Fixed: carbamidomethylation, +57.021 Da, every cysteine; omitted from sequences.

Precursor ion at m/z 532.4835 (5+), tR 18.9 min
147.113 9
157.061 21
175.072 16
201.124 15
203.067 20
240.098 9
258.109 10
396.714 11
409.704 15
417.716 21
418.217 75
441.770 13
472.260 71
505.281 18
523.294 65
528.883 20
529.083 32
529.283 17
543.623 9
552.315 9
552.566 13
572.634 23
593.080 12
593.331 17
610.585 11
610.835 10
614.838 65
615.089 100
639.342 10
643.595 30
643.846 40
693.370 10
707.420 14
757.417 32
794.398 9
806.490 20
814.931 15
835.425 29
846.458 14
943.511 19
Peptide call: SDSYGGRHHRLALHKPPLHHQSK (60%); alternatively another sequence or form (40%)
Peak identities: 147.11 y_1, 175.07 a_2, 203.07 b_2, 472.26 y_8++, 528.88 p-H2O^5, 529.08 p-NH3^5, 529.28 p-NH3^5 isotope, 572.63 b_15+++, 794.40 b_14++, 846.46 y_7, 943.51 y_8

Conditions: Species in the dataset: Homo sapiens and Mus musculus. Experimental condition: genotype: JMJD5 catalytically dead mutant. The protease here was trypsin. Acquisition: HCD on Orbitrap Fusion Lumos.